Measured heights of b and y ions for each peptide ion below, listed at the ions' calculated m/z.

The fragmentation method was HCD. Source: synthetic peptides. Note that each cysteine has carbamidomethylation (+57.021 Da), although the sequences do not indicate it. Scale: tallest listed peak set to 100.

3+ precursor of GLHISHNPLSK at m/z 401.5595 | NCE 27
> 147.11(15) (y1)
> 171.11(10) (b2)
> 222.64(25) (y4++)
> 234.14(46) (y2)
> 279.67(5) (y5++)
> 308.17(36) (b3)
> 323.18(39) (b6++)
> 347.23(14) (y3)
> 348.20(15) (y6++)
> 380.20(86) (b7++)
> 391.71(22) (y7++)
> 421.26(8) (b4)
> 428.72(18) (b8++)
> 444.28(100) (y4)
> 448.25(26) (y8++)
> 485.27(2) (b9++)
> 508.29(14) (b5)
> 516.78(50) (y9++)
> 528.78(4) (b10++)
> 558.32(28) (y5)
> 645.35(20) (b6)
> 695.38(2) (y6)
> 759.39(14) (b7)
> 782.42(20) (y7)
> 895.50(5) (y8)

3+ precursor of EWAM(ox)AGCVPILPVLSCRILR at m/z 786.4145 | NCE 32
> 175.12(8) (y1)
> 316.13(11) (b2)
> 387.17(8) (b3)
> 534.20(4) (b4)
> 557.33(12) (y9++)
> 605.24(2) (b5)
> 613.87(5) (y10++)
> 662.26(1) (b6)
> 670.42(2) (y11++)
> 718.94(97) (y12++)
> 768.48(27) (y13++)
> 848.49(26) (y14++)
> 877.00(100) (y15++)
> 912.52(82) (y16++)
> 921.36(4) (b8)
> 986.04(18) (y17++)
> 1021.56(23) (y18++)
> 1113.66(3) (y9)
> 1436.88(2) (y12)

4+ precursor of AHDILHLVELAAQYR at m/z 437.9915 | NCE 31
> 175.12(23) (y1)
> 209.10(22) (b2)
> 269.14(5) (y4++)
> 324.13(11) (b3)
> 338.18(42) (y2)
> 344.18(54) (b6++)
> 400.72(63) (b7++)
> 437.21(6) (b4)
> 450.26(25) (b8++)
> 466.24(55) (y3)
> 514.78(100) (b9++)
> 537.28(69) (y4)
> 550.30(14) (b5)
> 571.32(21) (b10++)
> 606.84(2) (b11++)
> 608.32(17) (y5)
> 687.36(22) (b6)
> 800.44(9) (b7)
> 899.51(4) (b8)
> 1028.55(14) (b9)

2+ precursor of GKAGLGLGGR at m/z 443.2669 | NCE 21
> 186.12(52) (b2)
> 257.16(12) (b3)
> 289.16(7) (y3)
> 314.18(5) (b4)
> 402.25(5) (y4)
> 414.76(5) (y9++)
> 427.27(18) (b5)
> 459.27(43) (y5)
> 484.29(2) (b6)
> 572.35(9) (y6)
> 597.37(4) (b7)
> 629.37(41) (y7)
> 700.41(100) (y8)

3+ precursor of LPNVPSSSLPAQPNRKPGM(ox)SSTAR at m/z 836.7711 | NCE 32
> 175.12(3) (y1)
> 211.14(9) (b2)
> 325.19(29) (b3)
> 424.26(20) (b4)
> 659.34(2) (y12++)
> 807.41(11) (y15++)
> 822.38(2) (y8)
> 863.95(2) (y16++)
> 907.47(2) (y17++)
> 950.99(3) (y18++)
> 994.52(8) (b19++)
> 1043.03(100) (y20++)
> 1092.56(6) (y21++)
> 1149.58(7) (y22++)

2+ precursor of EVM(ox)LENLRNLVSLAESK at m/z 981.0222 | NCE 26
> 147.11(12) (y1)
> 234.14(100) (y2)
> 363.19(40) (y3)
> 376.15(8) (b3)
> 434.22(72) (y4)
> 547.31(12) (y5)
> 634.34(84) (y6)
> 664.36(8) (b11++)
> 707.87(8) (b12++)
> 733.41(12) (y7)
> 799.93(28) (b14++)
> 864.45(24) (b15++)
> 866.97(32) (y15++)
> 907.97(12) (b16++)
> 916.50(36) (y16++)
> 960.54(8) (y9)
> 1116.64(12) (y10)
> 1228.64(12) (b10)
> 1327.70(68) (b11)
> 1414.74(12) (b12)
> 1527.82(32) (b13)

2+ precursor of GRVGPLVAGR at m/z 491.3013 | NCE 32
> 175.12(47) (y1)
> 214.13(35) (b2)
> 232.14(6) (y2)
> 303.18(21) (y3)
> 306.70(23) (y6++)
> 370.22(6) (b4)
> 402.25(23) (y4)
> 462.79(8) (y9++)
> 515.33(8) (y5)
> 580.36(35) (b6)
> 612.38(39) (y6)
> 669.40(100) (y7)
> 679.42(35) (b7)
> 750.46(24) (b8)
> 768.47(68) (y8)
> 807.48(25) (b9)

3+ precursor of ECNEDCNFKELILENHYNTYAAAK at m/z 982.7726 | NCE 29
> 147.11(68) (y1)
> 218.15(77) (y2)
> 289.19(58) (y3)
> 290.08(71) (b2)
> 360.22(39) (y4)
> 404.12(19) (b3)
> 519.75(42) (y9++)
> 523.29(23) (y5)
> 533.17(16) (b4)
> 576.78(45) (y10++)
> 624.34(19) (y6)
> 641.30(26) (y11++)
> 648.19(16) (b5)
> 663.74(19) (b10++)
> 697.84(52) (y12++)
> 720.28(19) (b11++)
> 738.38(58) (y7)
> 754.38(19) (y13++)
> 776.82(10) (b12++)
> 808.22(6) (b6)
> 810.92(16) (y14++)
> 875.44(35) (y15++)
> 901.44(100) (y8)
> 939.49(32) (y16++)
> 1013.03(26) (y17++)
> 1023.44(13) (b16++)
> 1038.50(42) (y9)
> 1069.33(16) (b8)
> 1070.05(23) (y18++)
> 1150.06(55) (y19++)
> 1152.54(55) (y10)
> 1207.58(48) (y20++)
> 1212.52(26) (b19++)
> 1272.10(29) (y21++)
> 1281.59(48) (y11)
> 1294.05(6) (b20++)
> 1326.47(10) (b10)
> 1329.12(45) (y22++)
> 1365.08(10) (b22++)
> 1394.67(52) (y12)
> 1400.60(10) (b23++)
> 1439.56(13) (b11)
> 1507.75(19) (y13)
> 1552.64(10) (b12)
> 1620.84(10) (y14)
> 1665.72(6) (b13)
> 1908.81(6) (b15)

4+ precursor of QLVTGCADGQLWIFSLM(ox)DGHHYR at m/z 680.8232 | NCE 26
> 242.15(10) (b2)
> 338.18(4) (y2)
> 341.22(9) (b3)
> 442.27(4) (b4)
> 475.24(9) (y3)
> 526.58(3) (y12+++)
> 566.25(24) (y9++)
> 639.79(97) (y10++)
> 659.32(9) (b6)
> 669.32(10) (y5)
> 696.33(87) (y11++)
> 730.36(5) (b7)
> 789.37(100) (y12++)
> 845.38(5) (b8)
> 845.91(35) (y13++)
> 909.94(4) (y14++)
> 938.45(12) (y15++)
> 995.97(5) (y16++)
> 1030.46(24) (b10)
> 1031.48(16) (y17++)
> 1131.50(5) (y9)
> 1143.55(17) (b11)
> 1278.57(4) (y10)

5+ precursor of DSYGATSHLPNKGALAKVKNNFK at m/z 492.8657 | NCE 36
> 147.11(52) (y1)
> 203.07(61) (b2)
> 294.18(13) (y2)
> 325.68(4) (y5++)
> 375.22(17) (y6++)
> 397.24(4) (y11+++)
> 408.22(4) (y3)
> 439.27(9) (y7++)
> 439.94(9) (y12+++)
> 474.78(22) (y8++)
> 510.30(78) (y14+++)
> 522.27(30) (y4)
> 531.33(22) (y9++)
> 548.00(22) (y15+++)
> 566.85(17) (y10++)
> 593.68(35) (y16+++)
> 595.36(96) (y11++)
> 622.70(35) (y17+++)
> 650.36(57) (y5)
> 656.38(61) (y18+++)
> 659.40(22) (y12++)
> 680.06(22) (y19+++)
> 699.06(100) (y20+++)
> 716.43(13) (y13++)
> 749.43(39) (y6)
> 764.95(100) (y14++)
> 821.49(26) (y15++)
> 877.53(17) (y7)
> 948.56(13) (y8)